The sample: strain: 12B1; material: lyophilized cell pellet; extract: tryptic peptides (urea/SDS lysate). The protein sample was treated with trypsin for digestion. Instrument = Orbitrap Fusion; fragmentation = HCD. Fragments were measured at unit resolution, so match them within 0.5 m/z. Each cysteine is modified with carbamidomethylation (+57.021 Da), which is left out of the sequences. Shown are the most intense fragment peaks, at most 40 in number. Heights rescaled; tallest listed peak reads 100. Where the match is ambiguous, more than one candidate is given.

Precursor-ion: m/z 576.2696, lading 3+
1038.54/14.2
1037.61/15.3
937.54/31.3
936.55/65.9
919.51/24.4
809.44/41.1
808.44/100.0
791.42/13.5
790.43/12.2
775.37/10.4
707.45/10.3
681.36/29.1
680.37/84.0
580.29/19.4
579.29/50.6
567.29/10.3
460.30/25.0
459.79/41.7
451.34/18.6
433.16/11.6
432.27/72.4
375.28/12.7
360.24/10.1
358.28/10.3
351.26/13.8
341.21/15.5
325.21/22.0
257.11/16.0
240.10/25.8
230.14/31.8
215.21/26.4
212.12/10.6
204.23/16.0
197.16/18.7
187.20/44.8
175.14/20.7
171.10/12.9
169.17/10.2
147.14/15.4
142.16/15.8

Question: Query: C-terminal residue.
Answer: K = lysine.

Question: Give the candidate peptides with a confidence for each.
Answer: LGM[+15.9949]SGQVHNAM[+15.9949]FAFGK
Estimated confidence: high, 99%
Not ruled out: none close

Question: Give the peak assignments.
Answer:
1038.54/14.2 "?"
1037.61/15.3 "?"
937.54/31.3 "?"
936.55/65.9 "?"
919.51/24.4 "?"
809.44/41.1 "?"
808.44/100.0 "?"
791.42/13.5 "?"
790.43/12.2 "?"
775.37/10.4 "?"
707.45/10.3 "?"
681.36/29.1 "?"
680.37/84.0 "?"
580.29/19.4 "?"
579.29/50.6 "?"
567.29/10.3 "?"
460.30/25.0 "?"
459.79/41.7 "?"
451.34/18.6 "y8++"
433.16/11.6 "?"
432.27/72.4 "?"
375.28/12.7 "?"
360.24/10.1 "?"
358.28/10.3 "?"
351.26/13.8 "y3+"
341.21/15.5 "?"
325.21/22.0 "?"
257.11/16.0 "?"
240.10/25.8 "?"
230.14/31.8 "?"
215.21/26.4 "?"
212.12/10.6 "?"
204.23/16.0 "y2+"
197.16/18.7 "?"
187.20/44.8 "?"
175.14/20.7 "?"
171.10/12.9 "b2+"
169.17/10.2 "?"
147.14/15.4 "y1+"
142.16/15.8 "?"

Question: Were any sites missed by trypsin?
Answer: The peptide contains none.